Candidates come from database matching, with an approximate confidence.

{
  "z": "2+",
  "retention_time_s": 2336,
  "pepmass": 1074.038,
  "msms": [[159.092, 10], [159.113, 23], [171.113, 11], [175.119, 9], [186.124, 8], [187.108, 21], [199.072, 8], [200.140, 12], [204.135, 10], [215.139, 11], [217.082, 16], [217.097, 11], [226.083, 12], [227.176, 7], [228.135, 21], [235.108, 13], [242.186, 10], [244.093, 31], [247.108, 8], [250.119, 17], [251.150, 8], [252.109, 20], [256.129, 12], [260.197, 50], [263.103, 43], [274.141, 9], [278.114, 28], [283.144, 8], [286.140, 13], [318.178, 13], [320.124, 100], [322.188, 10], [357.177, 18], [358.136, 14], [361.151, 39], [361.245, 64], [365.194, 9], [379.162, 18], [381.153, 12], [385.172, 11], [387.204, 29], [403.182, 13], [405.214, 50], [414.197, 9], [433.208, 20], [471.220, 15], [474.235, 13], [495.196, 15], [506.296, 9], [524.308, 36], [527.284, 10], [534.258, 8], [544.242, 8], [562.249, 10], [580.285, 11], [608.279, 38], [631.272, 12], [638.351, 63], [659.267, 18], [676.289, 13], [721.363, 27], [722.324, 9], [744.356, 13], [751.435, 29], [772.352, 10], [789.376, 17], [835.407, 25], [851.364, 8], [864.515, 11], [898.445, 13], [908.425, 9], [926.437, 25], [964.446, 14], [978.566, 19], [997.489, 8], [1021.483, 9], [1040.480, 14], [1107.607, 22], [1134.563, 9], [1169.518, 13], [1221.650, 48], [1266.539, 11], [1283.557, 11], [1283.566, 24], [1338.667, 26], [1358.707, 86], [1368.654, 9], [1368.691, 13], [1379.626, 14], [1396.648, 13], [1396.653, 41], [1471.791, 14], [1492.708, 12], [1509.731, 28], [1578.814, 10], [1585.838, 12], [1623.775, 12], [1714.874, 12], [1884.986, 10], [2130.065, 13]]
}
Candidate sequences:
  FDGIENIHNENLINYTLK: almost certain
Elemental formula: C96H147N25O31
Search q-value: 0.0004
Source protein: Mediator of RNA polymerase II transcription subunit 4, putative (PF3D7_1465200, Q8IKI6)
Precursor neutral mass: 2146.061 Da
Order not fixed by the main ion series: F1-D2, L17-K18
Peak annotations:
  320.12 b3
  1358.71 y11
  361.25 y3
  638.35 y5
  260.20 y2
  405.21 a4
  1221.65 y10
  263.10 b2
  361.15 int. NYT-H2O
  524.31 y4
  244.09 int. EN
  751.44 y6
  278.11 int. NY
  1509.73 b13
  926.44 b8
  1283.57 b11
  1107.61 y9
  228.14 int. NI
  252.11 int. HN
  433.21 b4
  978.57 y8
  357.18 int. IEN
  379.16 int. NYT
  659.27 b6-NH3
  250.12 int. NY-CO
  789.38 b7
  495.20 int. HNEN
  471.22 int. NENL
  1471.79 y12
  1040.48 b9
  358.14 int. NEN
  1379.63 b12-NH3
  1396.65 b12
  1169.52 b10
  676.29 b6
  898.45 a8
  235.11 a2
  286.14 int. DGI
  1585.84 y13
  200.14 int. NI-CO
  226.08 int. EN-H2O
  1623.78 b14
  381.15 int. HNE
  1492.71 b13-NH3
  1714.87 y14
  1266.54 b11-NH3
  171.11 int. GI
  864.52 y7
  215.14 int. TL
  242.19 y2-H2O
  772.35 b7-NH3
  562.25 b5
  1884.99 y16
  506.30 y4-H2O
  908.43 b8-H2O
  1368.65 a12
  365.19 int. NIH
  414.20 int. GIEN
  544.24 b5-H2O
  534.26 a5
  251.15 int. IH
  227.18 int. LI

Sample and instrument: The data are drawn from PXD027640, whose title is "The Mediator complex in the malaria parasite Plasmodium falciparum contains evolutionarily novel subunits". The sample derives from Plasmodium falciparum 3D7. Conditions of this sample: strain: 3D7; genotype: PfMed31 HA-tagged; treatment: bait: PfMed31-HA. Digested with trypsin. What were the spectra measured on? Q Exactive.